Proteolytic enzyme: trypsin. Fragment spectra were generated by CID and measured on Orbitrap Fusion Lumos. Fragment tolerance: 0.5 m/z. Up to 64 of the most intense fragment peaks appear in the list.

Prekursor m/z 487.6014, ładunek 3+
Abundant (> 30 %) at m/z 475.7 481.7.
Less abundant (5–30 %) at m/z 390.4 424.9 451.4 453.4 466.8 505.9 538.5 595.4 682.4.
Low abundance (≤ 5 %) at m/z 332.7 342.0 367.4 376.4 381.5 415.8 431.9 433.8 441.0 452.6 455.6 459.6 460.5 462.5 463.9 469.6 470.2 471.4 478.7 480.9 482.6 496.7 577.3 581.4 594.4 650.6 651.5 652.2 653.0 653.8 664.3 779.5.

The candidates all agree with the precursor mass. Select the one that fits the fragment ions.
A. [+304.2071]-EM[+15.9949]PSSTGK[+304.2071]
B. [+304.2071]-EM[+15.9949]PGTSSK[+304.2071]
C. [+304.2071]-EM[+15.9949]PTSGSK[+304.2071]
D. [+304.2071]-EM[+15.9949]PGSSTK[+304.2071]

Answer: C, [+304.2071]-EM[+15.9949]PTSGSK[+304.2071].

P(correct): 99%
Peaks accounted for: [(390.4, "b4^2+"), (424.9, "b5-H2O^2+"), (433.8, "b5^2+"), (441.0, "y6^2+"), (451.4, "y1"), (452.6, "y1 isotope"), (453.4, "b6-H2O^2+"), (481.7, "precursor-H2O^3+"), (538.5, "y2"), (581.4, "b2"), (595.4, "y3"), (682.4, "y4"), (779.5, "b4")]